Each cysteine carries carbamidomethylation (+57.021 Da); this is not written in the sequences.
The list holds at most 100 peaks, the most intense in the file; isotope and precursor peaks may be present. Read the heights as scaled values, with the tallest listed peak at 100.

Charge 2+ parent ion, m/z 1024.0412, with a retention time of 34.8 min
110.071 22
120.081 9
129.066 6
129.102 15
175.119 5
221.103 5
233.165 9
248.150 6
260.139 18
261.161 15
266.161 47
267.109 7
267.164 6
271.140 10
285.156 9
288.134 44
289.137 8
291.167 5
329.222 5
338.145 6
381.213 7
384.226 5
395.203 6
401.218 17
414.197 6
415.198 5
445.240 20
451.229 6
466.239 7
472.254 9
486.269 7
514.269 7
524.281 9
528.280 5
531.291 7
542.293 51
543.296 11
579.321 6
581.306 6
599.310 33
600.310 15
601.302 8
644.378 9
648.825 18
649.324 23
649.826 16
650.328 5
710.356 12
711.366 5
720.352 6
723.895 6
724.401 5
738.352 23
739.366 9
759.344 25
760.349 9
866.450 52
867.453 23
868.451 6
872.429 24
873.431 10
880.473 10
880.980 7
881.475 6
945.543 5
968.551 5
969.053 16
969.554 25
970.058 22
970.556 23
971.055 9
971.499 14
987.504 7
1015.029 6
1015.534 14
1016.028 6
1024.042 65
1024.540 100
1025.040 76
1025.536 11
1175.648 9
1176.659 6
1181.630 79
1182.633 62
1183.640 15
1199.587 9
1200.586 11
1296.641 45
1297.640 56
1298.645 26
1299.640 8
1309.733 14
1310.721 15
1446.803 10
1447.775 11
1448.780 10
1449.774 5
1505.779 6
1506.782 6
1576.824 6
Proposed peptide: TWLAEHKPLVLCGPPGSGK - firm, 99%
Mods: only the fixed ones | Precursor error: -2.1 ppm
Annotation:
- imm. H, 110.071
- y_1-H2O, 129.102
- a_2, 260.139
- internal HK, 266.161
- internal EH, 267.109
- internal HK isotope, 267.164
- b_2, 288.134
- b_2 isotope, 289.137
- y_3, 291.167
- internal AEH, 338.145
- internal EHK, 395.203
- b_3, 401.218
- y_5, 445.240
- internal LAEH, 451.229
- internal AEHK, 466.239
- b_4, 472.254
- y_6-H2O, 524.281
- y_6, 542.293
- y_6 isotope, 543.296
- b_10-H2O++, 579.321
- y_7-H2O, 581.306
- y_7, 599.310
- y_7 isotope, 600.310
- b_5, 601.302
- a_6, 710.356
- a_6 isotope, 711.366
- b_6-H2O, 720.352
- y_14++, 723.895
- y_14++ isotope, 724.401
- b_6, 738.352
- y_8, 759.344
- y_8 isotope, 760.349
- b_7, 866.450
- b_7 isotope, 867.453
- b_7 2nd isotope, 868.451
- y_9, 872.429
- y_9 isotope, 873.431
- y_17++, 880.473
- y_17++ isotope, 880.980
- y_17++ 2nd isotope, 881.475
- y_10, 971.499
- precursor-H2O++, 1015.029
- precursor-NH3++, 1015.534
- precursor-NH3++ isotope, 1016.028
- precursor++, 1024.042
- precursor++ isotope, 1024.540
- precursor++ 2nd isotope, 1025.040
- precursor++ 3rd isotope, 1025.536
- b_10, 1175.648
- b_10 isotope, 1176.659
- y_12, 1181.630
- y_12 isotope, 1182.633
- y_12 2nd isotope, 1183.640
- y_13, 1309.733
- y_14, 1446.803
- b_13, 1505.779
- b_13 isotope, 1506.782

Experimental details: organism=Homo sapiens. Experimental condition: run type: fraction series; strain: HCCLM3; material: cells; health: hepatocellular carcinoma; method: Q Exactive, data-dependent LC-MS/MS. Peptides were fragmented with HCD.